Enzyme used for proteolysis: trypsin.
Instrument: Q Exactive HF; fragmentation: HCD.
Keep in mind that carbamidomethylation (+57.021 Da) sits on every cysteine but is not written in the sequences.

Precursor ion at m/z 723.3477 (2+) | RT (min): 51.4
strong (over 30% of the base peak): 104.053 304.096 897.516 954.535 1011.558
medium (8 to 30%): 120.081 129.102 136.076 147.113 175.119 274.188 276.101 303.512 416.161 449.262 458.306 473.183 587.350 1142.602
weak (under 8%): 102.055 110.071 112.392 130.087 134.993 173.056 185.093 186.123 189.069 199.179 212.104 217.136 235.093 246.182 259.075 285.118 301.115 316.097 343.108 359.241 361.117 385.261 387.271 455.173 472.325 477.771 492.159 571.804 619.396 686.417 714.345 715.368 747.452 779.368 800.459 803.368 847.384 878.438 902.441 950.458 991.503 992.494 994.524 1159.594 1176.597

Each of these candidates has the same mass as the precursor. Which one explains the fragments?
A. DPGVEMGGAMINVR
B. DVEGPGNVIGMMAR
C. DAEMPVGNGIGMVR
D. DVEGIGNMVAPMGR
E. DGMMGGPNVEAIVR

E, which is DGMMGGPNVEAIVR. Matches among the b and y ions: 3 for A, 1 for B, 2 for C, 1 for D and 17 for E.

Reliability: 99%
Explained peaks:
175.119 y1+
274.188 y2+
387.271 y3+
458.306 y4+
587.350 y5+
686.417 y6+
800.459 y7+
897.516 y8+
449.262 y8++
954.535 y9+
477.771 y9++
1011.558 y10+
1142.602 y11+
571.804 y11++
173.056 b2+
304.096 b3+
492.159 b5+
994.524 y10-NH3+
276.101 a3+
714.345 p-H2O++
189.069 internal-GM
212.104 internal-PN
102.055 imm. E
104.053 imm. M